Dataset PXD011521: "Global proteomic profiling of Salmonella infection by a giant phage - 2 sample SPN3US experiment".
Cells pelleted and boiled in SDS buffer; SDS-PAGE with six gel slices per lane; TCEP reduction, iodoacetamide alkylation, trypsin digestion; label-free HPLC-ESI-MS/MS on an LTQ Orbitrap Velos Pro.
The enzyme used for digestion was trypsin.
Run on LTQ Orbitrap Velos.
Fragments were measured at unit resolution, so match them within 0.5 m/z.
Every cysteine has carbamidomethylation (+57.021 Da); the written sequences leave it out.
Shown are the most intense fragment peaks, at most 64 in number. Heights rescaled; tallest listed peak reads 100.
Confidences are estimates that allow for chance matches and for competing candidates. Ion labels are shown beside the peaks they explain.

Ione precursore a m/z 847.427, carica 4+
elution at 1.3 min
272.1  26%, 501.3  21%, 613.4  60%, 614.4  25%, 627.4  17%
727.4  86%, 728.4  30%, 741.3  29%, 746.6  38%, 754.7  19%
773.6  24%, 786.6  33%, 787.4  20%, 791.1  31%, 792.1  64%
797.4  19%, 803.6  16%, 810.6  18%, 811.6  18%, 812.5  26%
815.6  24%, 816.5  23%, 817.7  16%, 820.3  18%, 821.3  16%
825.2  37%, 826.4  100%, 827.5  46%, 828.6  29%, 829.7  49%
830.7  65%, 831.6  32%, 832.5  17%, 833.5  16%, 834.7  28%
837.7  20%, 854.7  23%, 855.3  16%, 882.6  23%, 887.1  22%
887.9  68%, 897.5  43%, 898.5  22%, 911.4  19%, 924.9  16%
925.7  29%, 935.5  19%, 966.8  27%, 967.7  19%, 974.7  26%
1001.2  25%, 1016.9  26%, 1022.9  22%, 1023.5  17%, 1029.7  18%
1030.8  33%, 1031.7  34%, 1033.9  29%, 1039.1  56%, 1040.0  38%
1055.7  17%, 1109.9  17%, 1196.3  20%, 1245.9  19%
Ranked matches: none found